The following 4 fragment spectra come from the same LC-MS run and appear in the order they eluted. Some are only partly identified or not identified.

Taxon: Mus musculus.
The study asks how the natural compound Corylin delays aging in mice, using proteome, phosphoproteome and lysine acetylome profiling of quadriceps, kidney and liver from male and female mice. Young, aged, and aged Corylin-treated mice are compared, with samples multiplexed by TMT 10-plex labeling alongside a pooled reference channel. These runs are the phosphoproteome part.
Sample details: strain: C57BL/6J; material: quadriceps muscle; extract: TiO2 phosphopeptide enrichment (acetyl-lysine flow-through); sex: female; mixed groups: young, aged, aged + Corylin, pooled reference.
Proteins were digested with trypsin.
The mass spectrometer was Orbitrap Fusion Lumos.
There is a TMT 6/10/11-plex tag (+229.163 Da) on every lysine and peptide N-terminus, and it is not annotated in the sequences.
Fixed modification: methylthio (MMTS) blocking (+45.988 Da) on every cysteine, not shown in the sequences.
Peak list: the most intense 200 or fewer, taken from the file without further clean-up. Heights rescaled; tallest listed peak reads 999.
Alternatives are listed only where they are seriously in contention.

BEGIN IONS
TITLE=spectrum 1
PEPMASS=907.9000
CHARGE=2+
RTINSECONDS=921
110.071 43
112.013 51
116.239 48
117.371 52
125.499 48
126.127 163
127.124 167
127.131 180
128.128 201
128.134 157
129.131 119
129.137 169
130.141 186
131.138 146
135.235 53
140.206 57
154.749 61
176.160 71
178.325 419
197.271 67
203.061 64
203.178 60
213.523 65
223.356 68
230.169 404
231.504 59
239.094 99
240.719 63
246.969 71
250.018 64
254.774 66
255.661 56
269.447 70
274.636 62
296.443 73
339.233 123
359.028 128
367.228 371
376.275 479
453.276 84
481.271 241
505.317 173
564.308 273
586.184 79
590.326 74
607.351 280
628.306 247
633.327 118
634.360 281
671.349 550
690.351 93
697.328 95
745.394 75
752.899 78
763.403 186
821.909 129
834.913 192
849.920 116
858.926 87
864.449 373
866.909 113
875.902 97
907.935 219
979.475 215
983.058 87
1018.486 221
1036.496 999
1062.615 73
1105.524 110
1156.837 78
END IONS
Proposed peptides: {"HNM(+15.99)CGDTEEEK isolated at M+2": "secure"}
Source protein: Glutathione S-transferase Mu 5 (Gstm5, P48774)
Species: Mus musculus
Precursor neutral mass: 1813.785 Da (M+2 peak)
Residues the ladder does not order: none
Fragment ions: 376.275 (y1 +K); 505.317 (y2 +E); 634.360 (y3 +E); 763.403 (y4 +E); 864.449 (y5 +T); 979.475 (y6 +D); 1036.496 (y7 +G); 367.228 (b1 +H); 481.271 (b2 +N); 628.306 (b3 +M(+15.99)); 745.394 (y4-18); 1018.486 (y7-18); 564.308 (b3-64); 339.233 (a1); 453.276 (a2); 110.071 (imm H); 230.169 (intact tag); 126.127 (tag reporter); 127.124 (tag reporter); 127.131 (tag reporter); 128.128 (tag reporter); 128.134 (tag reporter); 129.131 (tag reporter); 129.137 (tag reporter); 130.141 (tag reporter); 131.138 (tag reporter)

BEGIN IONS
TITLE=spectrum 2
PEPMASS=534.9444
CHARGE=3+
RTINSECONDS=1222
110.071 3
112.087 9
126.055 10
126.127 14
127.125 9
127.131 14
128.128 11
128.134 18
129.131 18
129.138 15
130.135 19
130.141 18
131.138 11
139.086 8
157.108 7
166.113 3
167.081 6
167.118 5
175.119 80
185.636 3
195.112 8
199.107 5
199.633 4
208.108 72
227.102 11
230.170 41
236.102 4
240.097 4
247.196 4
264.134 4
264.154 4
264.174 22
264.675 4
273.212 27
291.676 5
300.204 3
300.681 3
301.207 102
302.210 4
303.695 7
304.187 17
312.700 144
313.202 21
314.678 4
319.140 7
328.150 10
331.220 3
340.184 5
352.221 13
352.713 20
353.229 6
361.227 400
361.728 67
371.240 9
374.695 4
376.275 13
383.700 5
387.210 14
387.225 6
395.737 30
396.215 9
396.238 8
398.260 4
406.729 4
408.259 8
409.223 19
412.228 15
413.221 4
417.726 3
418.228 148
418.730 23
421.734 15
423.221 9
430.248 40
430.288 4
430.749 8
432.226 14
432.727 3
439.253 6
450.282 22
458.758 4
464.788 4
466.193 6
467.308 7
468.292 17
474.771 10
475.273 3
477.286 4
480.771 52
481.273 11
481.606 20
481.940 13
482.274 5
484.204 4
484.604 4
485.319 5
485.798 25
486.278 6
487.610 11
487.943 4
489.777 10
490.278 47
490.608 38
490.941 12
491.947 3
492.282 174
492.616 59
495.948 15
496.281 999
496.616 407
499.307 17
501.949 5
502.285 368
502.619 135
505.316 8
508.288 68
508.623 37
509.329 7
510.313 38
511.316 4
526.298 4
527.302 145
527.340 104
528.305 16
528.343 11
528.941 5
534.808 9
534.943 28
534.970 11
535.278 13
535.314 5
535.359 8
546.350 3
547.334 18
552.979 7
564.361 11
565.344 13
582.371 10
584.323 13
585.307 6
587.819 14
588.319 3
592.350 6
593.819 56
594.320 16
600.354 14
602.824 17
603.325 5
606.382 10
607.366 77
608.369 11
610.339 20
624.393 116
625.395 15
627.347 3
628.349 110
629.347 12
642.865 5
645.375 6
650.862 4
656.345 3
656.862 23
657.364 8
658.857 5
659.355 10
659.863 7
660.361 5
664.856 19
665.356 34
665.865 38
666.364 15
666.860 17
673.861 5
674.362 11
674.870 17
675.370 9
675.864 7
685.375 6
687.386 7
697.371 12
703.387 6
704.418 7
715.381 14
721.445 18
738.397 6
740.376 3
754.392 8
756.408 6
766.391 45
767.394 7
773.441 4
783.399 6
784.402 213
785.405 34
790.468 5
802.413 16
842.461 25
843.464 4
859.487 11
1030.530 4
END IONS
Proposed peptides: {"APQ(+0.98)T(+79.97)SSPPPVRR": "uncertain"}
Precursor neutral mass: 1601.811 Da
Fragment ions: 175.119 (y1 +R); 331.220 (y2 +R); 166.113 (y2^2+); 430.288 (y3 +V); 527.340 (y4 +P); 264.174 (y4^2+); 624.393 (y5 +P); 312.700 (y5^2+); 721.445 (y6 +P); 361.227 (y6^2+); 301.207 (b1 +A); 398.260 (b2 +P); 527.302 (b3 +Q(+0.98)); 157.108 (y1-18); 509.329 (y4-18); 510.313 (y4-17); 607.366 (y5-17); 304.187 (y5-17^2+); 704.418 (y6-17); 352.713 (y6-17^2+); 790.468 (y7-18); 395.737 (y7-18^2+); 439.253 (y8-18^2+); 489.777 (y9-98^2+); 602.824 (y11-98^2+); 610.339 (b4-98); 697.371 (b5-98); 784.402 (b6-98); 665.865 (b11-98^2+); 273.212 (a1); 499.307 (a3); 502.285 (prec-98^3+); 528.941 (prec-18^3+); 534.943 (prec^3+); 167.118 (int(PP-28)); 195.112 (int(PP)); 199.107 (int(PQ(+0.98)-28)); 227.102 (int(PQ(+0.98))); 353.229 (int(PVR)); 450.282 (int(PPVR)); 547.334 (int(PPPVR)); 112.087 (imm R-17); 230.170 (intact tag); 126.127 (tag reporter); 127.125 (tag reporter); 127.131 (tag reporter); 128.128 (tag reporter); 128.134 (tag reporter); 129.131 (tag reporter); 129.138 (tag reporter); 130.135 (tag reporter); 130.141 (tag reporter); 131.138 (tag reporter); 264.675 (y4^2+ 13C); 302.210 (b1 13C); 313.202 (y5^2+ 13C); 361.728 (y6^2+ 13C); 396.238 (y7-18^2+ 13C); 502.619 (prec-98^3+ 13C); 511.316 (y4-17 13C); 528.305 (b3 13C); 528.343 (y4 13C); 535.278 (prec^3+ 13C); 603.325 (y11-98^2+ 13C); 608.369 (y5-17 13C); 625.395 (y5 13C); 666.364 (b11-98^2+ 13C); 666.860 (b11-98^2+ 13C2); 785.405 (b6-98 13C)

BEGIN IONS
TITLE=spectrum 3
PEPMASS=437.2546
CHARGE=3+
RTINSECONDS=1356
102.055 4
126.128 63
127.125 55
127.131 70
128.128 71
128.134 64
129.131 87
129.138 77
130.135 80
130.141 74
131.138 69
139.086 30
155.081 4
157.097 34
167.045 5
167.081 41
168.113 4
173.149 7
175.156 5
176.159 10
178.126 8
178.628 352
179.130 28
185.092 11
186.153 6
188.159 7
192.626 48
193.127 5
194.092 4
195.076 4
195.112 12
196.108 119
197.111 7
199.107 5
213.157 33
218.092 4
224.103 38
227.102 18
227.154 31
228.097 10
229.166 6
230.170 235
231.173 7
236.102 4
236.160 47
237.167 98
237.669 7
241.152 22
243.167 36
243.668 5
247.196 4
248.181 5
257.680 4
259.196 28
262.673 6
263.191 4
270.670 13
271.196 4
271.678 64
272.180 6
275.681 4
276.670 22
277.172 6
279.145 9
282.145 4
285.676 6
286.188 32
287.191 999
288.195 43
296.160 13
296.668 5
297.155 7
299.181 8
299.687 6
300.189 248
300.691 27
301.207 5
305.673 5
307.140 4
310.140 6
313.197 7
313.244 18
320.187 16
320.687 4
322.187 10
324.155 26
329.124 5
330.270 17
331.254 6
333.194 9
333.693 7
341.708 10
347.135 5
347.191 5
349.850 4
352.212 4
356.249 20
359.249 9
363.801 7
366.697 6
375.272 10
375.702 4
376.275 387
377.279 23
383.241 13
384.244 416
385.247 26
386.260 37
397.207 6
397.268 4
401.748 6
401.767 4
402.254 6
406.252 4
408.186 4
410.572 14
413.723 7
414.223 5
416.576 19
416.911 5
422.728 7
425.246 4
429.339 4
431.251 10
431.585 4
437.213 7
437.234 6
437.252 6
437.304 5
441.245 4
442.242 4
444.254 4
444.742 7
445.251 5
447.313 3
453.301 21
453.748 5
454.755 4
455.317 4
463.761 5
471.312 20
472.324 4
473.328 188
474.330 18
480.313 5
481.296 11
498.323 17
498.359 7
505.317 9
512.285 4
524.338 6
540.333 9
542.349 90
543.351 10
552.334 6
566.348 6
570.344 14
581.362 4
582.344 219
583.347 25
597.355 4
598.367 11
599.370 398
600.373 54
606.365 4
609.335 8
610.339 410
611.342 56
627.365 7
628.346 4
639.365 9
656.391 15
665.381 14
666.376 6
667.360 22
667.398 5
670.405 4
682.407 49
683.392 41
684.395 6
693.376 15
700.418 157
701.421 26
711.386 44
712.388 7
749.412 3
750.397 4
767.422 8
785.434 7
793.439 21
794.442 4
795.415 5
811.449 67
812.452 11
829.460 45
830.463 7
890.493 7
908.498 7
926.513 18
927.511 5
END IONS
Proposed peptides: {"GPPETGS(-18.01)PK": "probable"}
Mass error: -1.8 ppm
Source protein: Ankyrin-1 (Ank1, Q02357)
Species: Mus musculus
Precursor neutral mass: 1308.742 Da
Residues the ladder does not order: none
Fragment ions: 376.275 (y1 +K); 473.328 (y2 +P); 237.167 (y2^2+); 542.349 (y3 +S(-18.01)); 271.678 (y3^2+); 599.370 (y4 +G); 300.189 (y4^2+); 700.418 (y5 +T); 829.460 (y6 +E); 926.513 (y7 +P); 463.761 (y7^2+); 512.285 (y8^2+ +P); 287.191 (b1 +G); 384.244 (b2 +P); 481.296 (b3 +P); 610.339 (b4 +E); 711.386 (b5 +T); 359.249 (y1-17); 455.317 (y2-18); 524.338 (y3-18); 262.673 (y3-18^2+); 581.362 (y4-18); 582.344 (y4-17); 682.407 (y5-18); 683.392 (y5-17); 341.708 (y5-18^2+); 811.449 (y6-18); 908.498 (y7-18); 693.376 (b5-18); 750.397 (b6-18); 259.196 (a1); 356.249 (a2); 453.301 (a3); 431.251 (prec-18^3+); 437.252 (prec^3+); 139.086 (int(S(-18.01)P-28)); 167.081 (int(S(-18.01)P)); 195.112 (int(PP)); 199.107 (int(PE-28)); 224.103 (int(GS(-18.01)P)); 227.102 (int(PE)); 228.097 (int(TGS(-18.01))); 324.155 (int(PPE)); 102.055 (imm E); 230.170 (intact tag); 126.128 (tag reporter); 127.125 (tag reporter); 127.131 (tag reporter); 128.128 (tag reporter); 128.134 (tag reporter); 129.131 (tag reporter); 129.138 (tag reporter); 130.135 (tag reporter); 130.141 (tag reporter); 131.138 (tag reporter); 231.173 (intact tag 13C); 237.669 (y2^2+ 13C); 272.180 (y3^2+ 13C); 288.195 (b1 13C); 300.691 (y4^2+ 13C); 377.279 (y1 13C); 385.247 (b2 13C); 431.585 (prec-18^3+ 13C); 474.330 (y2 13C); 543.351 (y3 13C); 583.347 (y4-17 13C); 600.373 (y4 13C); 611.342 (b4 13C); 684.395 (y5-17 13C); 701.421 (y5 13C); 712.388 (b5 13C); 812.452 (y6-18 13C); 830.463 (y6 13C); 927.511 (y7 13C)

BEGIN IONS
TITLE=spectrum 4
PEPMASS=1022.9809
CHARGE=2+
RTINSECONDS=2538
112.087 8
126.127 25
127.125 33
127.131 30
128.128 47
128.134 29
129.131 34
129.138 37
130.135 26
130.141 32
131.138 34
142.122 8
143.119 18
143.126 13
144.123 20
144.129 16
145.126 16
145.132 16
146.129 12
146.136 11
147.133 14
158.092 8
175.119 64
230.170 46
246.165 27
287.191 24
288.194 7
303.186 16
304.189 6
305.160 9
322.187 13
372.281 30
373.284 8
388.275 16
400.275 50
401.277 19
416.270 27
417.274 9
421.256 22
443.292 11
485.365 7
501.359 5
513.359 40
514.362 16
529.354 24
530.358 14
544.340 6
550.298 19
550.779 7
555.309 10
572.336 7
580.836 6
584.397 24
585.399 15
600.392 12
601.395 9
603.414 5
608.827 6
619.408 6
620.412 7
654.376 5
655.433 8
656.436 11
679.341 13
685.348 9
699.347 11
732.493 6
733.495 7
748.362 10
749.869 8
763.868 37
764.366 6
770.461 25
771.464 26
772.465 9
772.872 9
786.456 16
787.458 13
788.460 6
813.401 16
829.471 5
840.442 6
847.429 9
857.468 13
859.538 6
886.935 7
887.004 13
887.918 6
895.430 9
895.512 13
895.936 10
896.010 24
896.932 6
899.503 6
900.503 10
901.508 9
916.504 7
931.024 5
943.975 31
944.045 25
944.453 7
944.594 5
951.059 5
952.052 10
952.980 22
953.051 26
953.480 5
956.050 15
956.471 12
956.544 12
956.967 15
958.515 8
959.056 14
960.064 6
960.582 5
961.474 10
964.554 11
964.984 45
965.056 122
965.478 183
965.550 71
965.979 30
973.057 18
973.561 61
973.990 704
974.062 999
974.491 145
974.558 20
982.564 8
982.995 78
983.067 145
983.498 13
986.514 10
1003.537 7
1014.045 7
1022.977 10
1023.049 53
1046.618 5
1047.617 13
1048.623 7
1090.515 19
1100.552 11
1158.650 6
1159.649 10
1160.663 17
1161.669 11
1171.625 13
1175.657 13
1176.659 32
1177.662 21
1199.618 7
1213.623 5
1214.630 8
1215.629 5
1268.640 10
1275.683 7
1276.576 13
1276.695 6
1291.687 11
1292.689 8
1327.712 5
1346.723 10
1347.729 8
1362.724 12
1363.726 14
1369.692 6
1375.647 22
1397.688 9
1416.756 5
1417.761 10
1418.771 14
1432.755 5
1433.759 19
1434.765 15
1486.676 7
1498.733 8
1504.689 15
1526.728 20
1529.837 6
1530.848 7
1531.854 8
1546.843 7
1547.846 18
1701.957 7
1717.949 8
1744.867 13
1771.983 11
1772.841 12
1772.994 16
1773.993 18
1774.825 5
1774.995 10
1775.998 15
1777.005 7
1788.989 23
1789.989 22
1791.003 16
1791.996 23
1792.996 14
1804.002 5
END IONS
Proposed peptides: {"GREVGEENVS(+79.97)EEVFR": "secure"}
Mass error: +0.3 ppm
Source protein: Histidine-rich calcium-binding protein (Hrc, Q9WVE4)
Species: Mus musculus
Precursor neutral mass: 2043.947 Da
Residues the ladder does not order: V4-E6
Fragment ions: 175.119 (y1 +R); 322.187 (y2 +F); 421.256 (y3 +V); 550.298 (y4 +E); 679.341 (y5 +E); 287.191 (b1 +G); 443.292 (b2 +R); 572.336 (b3 +E); 857.468 (b6 +VGE); 986.514 (b7 +E); 1100.552 (b8 +N); 550.779 (b8^2+); 1199.618 (b9 +V); 158.092 (y1-17); 305.160 (y2-17); 748.362 (y6-98); 847.429 (y7-98); 961.474 (y8-98); 1090.515 (y9-98); 1276.576 (y11-98); 1375.647 (y12-98); 1504.689 (y13-98); 555.309 (b3-17); 654.376 (b4-17); 840.442 (b6-17); 1268.640 (b10-98); 1397.688 (b11-98); 699.347 (b11-98^2+); 1526.728 (b12-98); 763.868 (b12-98^2+); 813.401 (b13-98^2+); 886.935 (b14-98^2+); 544.340 (a3); 829.471 (a6); 958.515 (a7); 1171.625 (a9); 973.990 (prec-98^2+); 1022.977 (prec^2+); 112.087 (imm R-17); 230.170 (intact tag); 126.127 (tag reporter); 127.125 (tag reporter); 127.131 (tag reporter); 128.128 (tag reporter); 128.134 (tag reporter); 129.131 (tag reporter); 129.138 (tag reporter); 130.135 (tag reporter); 130.141 (tag reporter); 131.138 (tag reporter); 288.194 (b1 13C); 764.366 (b12-98^2+ 13C); 974.491 (prec-98^2+ 13C)